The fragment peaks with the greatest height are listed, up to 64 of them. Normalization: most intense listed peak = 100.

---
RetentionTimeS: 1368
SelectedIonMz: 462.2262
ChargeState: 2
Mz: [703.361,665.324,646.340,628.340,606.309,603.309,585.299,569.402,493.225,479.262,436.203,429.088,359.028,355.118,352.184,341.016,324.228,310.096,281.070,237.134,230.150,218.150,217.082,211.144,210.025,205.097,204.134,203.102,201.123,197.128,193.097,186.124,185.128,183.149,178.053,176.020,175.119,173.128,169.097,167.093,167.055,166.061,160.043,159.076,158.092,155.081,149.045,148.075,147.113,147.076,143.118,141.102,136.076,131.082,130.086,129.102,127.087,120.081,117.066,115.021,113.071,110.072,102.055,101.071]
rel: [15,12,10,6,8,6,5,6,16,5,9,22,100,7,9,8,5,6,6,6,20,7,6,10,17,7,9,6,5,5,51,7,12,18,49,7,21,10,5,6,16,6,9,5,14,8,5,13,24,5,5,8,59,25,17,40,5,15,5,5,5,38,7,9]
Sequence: [Carbamidomethyl]-YGPLSSDK (confidence 0.55) or YGPLSSD[Carbamidomethyl]K (confidence 0.15) or anything else (confidence 0.30)
These differ only in where the modification sits.
Precursor neutral mass: 922.438 Da
Assignments (best match): y1-H2O 129.102; y1-NH3 130.086; immonium Y 136.076; y1 147.113; a1 193.097; y7(2+) 352.184; y4 436.203; y6 646.340; y7 703.361

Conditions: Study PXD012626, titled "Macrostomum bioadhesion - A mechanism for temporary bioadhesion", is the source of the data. The analysed material came from Macrostomum lignano. Experimental condition: strain: DV1; material: adhesive footprints. The digest was prepared with trypsin. MS2 spectra: HCD, acquired on Q Exactive.